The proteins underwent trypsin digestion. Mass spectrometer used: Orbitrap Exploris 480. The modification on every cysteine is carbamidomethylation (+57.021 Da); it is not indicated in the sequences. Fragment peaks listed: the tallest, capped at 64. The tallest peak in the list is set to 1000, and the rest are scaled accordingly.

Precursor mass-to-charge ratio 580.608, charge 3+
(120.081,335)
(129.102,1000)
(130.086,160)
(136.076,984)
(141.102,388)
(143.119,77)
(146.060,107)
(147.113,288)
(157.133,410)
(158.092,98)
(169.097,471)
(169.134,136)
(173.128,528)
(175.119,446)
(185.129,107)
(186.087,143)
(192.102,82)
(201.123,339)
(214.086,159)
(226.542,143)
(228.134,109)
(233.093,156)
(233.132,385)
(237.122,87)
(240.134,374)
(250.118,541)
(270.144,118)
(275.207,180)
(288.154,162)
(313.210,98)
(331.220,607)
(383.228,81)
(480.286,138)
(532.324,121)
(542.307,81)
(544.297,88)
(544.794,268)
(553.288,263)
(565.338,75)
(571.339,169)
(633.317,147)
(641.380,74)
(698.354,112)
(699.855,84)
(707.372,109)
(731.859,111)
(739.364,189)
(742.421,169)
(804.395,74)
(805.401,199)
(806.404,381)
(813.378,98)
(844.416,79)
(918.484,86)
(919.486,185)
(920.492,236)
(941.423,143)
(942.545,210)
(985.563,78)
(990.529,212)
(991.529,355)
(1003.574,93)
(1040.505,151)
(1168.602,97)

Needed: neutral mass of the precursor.
Using (m/z − 1.00728) × 3, the mass is 1738.802 Da.

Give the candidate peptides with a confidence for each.
NYFM(ox)KVQDYMEKK, probability 99%

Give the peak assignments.
  120.08 imm(F)
  129.10 y1-H2O
  130.09 y1-NH3
  136.08 imm(Y)
  147.11 y1
  250.12 a2
  275.21 y2
  698.35 y5
  699.86 y11-CH4SO++
  731.86 y11++
  813.38 y6
  1040.51 y8
  1168.60 y9